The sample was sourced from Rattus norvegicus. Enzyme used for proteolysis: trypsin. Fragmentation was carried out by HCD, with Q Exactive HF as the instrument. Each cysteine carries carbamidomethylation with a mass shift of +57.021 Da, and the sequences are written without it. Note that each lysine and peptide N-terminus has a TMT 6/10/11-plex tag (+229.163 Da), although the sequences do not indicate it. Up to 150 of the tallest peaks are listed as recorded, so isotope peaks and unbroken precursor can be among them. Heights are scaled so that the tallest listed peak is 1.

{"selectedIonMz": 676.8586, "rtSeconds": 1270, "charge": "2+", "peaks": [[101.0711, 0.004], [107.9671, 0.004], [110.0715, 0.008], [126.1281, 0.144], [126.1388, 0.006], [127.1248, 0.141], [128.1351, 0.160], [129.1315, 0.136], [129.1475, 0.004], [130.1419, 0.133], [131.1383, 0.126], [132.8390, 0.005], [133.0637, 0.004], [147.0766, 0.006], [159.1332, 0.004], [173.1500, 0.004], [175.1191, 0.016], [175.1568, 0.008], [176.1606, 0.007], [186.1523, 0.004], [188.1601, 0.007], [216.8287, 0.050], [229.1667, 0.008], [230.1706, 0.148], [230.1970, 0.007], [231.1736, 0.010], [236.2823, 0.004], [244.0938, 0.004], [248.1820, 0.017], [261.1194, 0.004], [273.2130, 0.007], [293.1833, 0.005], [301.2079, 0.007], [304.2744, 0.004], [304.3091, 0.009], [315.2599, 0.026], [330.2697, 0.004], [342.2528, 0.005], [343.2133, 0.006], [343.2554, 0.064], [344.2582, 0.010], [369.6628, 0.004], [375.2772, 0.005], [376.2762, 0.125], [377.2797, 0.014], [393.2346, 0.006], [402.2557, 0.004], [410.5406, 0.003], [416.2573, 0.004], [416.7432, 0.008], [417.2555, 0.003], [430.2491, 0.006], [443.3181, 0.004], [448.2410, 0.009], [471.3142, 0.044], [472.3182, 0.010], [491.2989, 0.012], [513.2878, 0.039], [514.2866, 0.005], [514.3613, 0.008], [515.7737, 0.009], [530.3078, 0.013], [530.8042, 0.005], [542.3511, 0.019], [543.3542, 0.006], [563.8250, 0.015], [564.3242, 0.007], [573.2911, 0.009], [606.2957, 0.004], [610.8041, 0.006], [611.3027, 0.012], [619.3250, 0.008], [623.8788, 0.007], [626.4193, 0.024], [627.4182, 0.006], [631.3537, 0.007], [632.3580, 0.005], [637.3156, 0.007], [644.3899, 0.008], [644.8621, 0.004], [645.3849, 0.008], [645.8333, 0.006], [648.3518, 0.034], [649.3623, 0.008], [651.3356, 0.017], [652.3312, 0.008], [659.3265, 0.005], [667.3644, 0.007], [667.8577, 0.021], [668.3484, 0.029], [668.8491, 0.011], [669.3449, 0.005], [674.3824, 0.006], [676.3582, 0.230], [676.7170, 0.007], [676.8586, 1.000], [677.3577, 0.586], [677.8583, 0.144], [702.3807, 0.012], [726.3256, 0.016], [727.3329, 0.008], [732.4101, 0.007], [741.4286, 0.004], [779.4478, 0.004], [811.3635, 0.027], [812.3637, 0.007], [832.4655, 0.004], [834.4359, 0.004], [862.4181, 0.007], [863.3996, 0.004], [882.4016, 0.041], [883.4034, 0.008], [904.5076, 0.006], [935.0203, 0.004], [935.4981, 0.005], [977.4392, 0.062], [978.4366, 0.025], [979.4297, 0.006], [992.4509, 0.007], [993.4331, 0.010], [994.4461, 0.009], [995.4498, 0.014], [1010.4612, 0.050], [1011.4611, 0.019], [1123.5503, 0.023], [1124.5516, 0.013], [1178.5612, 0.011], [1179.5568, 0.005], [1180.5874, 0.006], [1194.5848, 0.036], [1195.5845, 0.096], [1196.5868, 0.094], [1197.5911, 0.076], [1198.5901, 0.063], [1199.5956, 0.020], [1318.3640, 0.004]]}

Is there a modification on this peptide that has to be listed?
No.

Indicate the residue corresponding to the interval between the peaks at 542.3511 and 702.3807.
The gap is 160.0296, which matches cysteine (C) with carbamidomethylation, residue mass 160.0306.

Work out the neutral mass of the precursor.
1351.703 Da, obtained as 2 × (m/z − 1.00728).

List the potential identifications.
LQACCDK (0.85)

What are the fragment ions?
- y1 +K, 376.2762
- y2 +D, 491.2989
- y3 +C, 651.3356
- y4 +C, 811.3635
- y5 +A, 882.4016
- y6 +Q, 1010.4612
- b1 +L, 343.2554
- b2 +Q, 471.3142
- b3 +A, 542.3511
- b4 +C, 702.3807
- b5 +C, 862.4181
- b6 +D, 977.4392
- y6-H2O, 992.4509
- y6-NH3, 993.4331
- a1, 315.2599
- a2, 443.3181
- a3, 514.3613
- a4, 674.3824
- precursor-H2O²⁺, 667.8577
- precursor-NH3²⁺, 668.3484
- precursor²⁺, 676.8586
- Q immonium, 101.0711
- intact tag, 230.1706
- reporter, 126.1281
- reporter, 127.1248
- reporter, 128.1351
- reporter, 129.1315
- reporter, 130.1419
- reporter, 131.1383
- intact tag 13C, 231.1736
- b1 13C, 344.2582
- y1 13C, 377.2797
- b2 13C, 472.3182
- b3 13C, 543.3542
- precursor-NH3²⁺ 13C, 668.8491
- precursor-NH3²⁺ 13C2, 669.3449
- precursor²⁺ 13C, 677.3577
- precursor²⁺ 13C2, 677.8583
- y4 13C, 812.3637
- y5 13C, 883.4034
- b6 13C, 978.4366
- y6 13C, 1011.4611

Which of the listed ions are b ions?
b1, b2, b3, b4, b5 and b6.

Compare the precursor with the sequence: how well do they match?
The m/z calculates to 676.8570, so the error is +2.4 ppm.